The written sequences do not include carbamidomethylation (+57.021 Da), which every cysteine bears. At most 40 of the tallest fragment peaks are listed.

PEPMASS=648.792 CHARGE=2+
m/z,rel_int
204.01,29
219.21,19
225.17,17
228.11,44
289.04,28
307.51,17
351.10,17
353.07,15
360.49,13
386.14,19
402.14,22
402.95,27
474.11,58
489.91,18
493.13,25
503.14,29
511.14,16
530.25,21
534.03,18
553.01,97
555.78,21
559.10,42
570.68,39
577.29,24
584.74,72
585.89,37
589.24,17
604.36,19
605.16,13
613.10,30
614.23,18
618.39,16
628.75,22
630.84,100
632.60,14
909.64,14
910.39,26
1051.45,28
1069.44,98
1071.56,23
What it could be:
* VKCSNCEQSGK [90%]
Calculated monoisotopic mass: 1295.5598 Da | Organism: Escherichia coli | Order not shown by the fragments: V1-K2, C3-N5, C6-S9, G10-K11
Marked peaks: 1069.44 = y(9); 228.11 = b(2); 204.01 = y(2); 402.14 = y(4)-17; 530.25 = y(5)-18; 589.24 = b(5)

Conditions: Organism of origin: Escherichia coli. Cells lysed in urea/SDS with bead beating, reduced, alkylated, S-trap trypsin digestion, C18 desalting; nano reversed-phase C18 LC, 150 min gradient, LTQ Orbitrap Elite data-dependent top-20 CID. Protein digestion was performed with trypsin. Mass spectrometer LTQ Orbitrap Elite, fragmentation CID. Low-resolution MS/MS; allow 0.5 m/z on fragment masses.